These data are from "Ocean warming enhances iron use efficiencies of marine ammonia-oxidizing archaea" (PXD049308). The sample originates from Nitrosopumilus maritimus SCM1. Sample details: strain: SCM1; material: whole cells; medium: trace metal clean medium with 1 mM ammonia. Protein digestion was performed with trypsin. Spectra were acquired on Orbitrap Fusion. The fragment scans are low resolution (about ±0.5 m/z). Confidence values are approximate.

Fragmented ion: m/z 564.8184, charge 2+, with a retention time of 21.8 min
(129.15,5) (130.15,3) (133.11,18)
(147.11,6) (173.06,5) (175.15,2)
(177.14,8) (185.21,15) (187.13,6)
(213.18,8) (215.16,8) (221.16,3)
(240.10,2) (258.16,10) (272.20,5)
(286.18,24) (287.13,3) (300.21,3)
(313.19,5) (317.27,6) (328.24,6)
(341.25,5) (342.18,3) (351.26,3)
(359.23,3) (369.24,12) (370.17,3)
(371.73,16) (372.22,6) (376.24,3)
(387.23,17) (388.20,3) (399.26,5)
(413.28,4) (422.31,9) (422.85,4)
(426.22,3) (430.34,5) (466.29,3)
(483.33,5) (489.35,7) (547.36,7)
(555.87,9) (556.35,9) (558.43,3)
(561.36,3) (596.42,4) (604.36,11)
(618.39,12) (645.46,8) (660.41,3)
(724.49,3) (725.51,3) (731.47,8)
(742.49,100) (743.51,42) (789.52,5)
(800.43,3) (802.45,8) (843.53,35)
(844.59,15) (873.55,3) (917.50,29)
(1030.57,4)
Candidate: DGLTPSQIGIK (0.99)
Modified residues: none
Monoisotopic mass: 1127.6186 Da
Mass error: +3.2 ppm
Matched intensity: 57%
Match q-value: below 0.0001
Protein's organism: Nitrosopumilus maritimus
Order not fixed by the main ion series: D1-G2, G9-I10
Peak identities:
129.15 → y1-H2O
147.11 → y1
173.06 → b2
258.16 → a3
286.18 → b3
300.21 → y3-NH3
317.27 → y3
359.23 → a4
369.24 → b4-H2O
371.73 → y7^2
387.23 → b4
388.20 → b4 M+1
422.31 → y8^2
430.34 → y4
466.29 → b5-H2O
555.87 → precursor-H2O^2
558.43 → y5
645.46 → y6
724.49 → y7-H2O
742.49 → y7
743.51 → y7 M+1
843.53 → y8
844.59 → y8 M+1